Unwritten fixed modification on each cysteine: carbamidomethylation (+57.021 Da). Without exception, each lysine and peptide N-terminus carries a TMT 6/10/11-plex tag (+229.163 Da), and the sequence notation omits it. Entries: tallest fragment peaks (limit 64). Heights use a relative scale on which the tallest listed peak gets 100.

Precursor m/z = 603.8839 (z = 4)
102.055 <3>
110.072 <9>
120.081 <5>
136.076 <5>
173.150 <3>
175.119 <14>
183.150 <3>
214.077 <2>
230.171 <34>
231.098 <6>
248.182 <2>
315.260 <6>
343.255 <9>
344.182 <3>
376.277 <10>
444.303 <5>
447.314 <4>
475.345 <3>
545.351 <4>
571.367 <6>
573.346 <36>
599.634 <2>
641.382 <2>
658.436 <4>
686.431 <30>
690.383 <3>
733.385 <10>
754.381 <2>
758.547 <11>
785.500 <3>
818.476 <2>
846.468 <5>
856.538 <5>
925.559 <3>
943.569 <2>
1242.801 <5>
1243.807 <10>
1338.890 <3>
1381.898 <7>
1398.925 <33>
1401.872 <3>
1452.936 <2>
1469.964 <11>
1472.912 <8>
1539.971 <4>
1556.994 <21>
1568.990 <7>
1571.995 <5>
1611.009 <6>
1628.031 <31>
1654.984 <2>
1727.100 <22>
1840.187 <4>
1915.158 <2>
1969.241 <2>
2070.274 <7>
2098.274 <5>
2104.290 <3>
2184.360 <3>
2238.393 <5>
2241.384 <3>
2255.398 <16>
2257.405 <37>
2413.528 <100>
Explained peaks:
- 573.346: b(3)
- 230.171: tag ion
- 1398.925: y(8)
- 1628.031: y(11)
- 686.431: b(4)
- 1727.100: y(12)
- 1556.994: y(10)
- 175.119: y(1)
- 758.547: y(4)
- 1469.964: y(9)
- 343.255: b(1)
- 1381.898: y(8)-NH3
- 2070.274: y(15)
- 231.098: int(TE)
- 315.260: a(1)
- 1611.009: y(11)-NH3
- 2238.393: b(15)
- 444.303: b(2)
- 856.538: b(6)
- 1539.971: y(10)-NH3
- 545.351: a(3)
- 1840.187: y(13)
- 658.436: a(4)
- 344.182: int(TEI)
- 925.559: b(7)-H2O
- 785.500: b(5)
- 102.055: imm. E
- 1654.984: b(12)
- 1452.936: y(9)-NH3
- 641.382: int(PKGE)
- 943.569: b(7)
- 599.634: prec-NH3++++
- 1969.241: y(14)
Rank 1: LTEIVASAPKGELLKR [firm, 99%]
Modifications: only the fixed ones | Intensity explained: 54% | Measured neutral mass: 2411.506 Da | Order taken from the database: P9-E12, L13-K15

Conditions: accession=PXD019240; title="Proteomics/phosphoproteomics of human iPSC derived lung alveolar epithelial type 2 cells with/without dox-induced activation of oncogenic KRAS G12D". Species: Homo sapiens. Experimental condition: strain: iPSC line with NKX2-1 GFP and SFTPC tdTomato reporters; material: iPSC-derived alveolar epithelial type 2 cells; genotype: doxycycline-inducible KRAS G12D in AAVS1; extract: whole proteome; tmt mix: doxycycline vs vehicle. Proteins were proteolysed with trypsin. Instrument for these spectra: Q Exactive HF-X. The peak lists were processed by MaxQuant, which moves fragments of known charge to their 1+ m/z.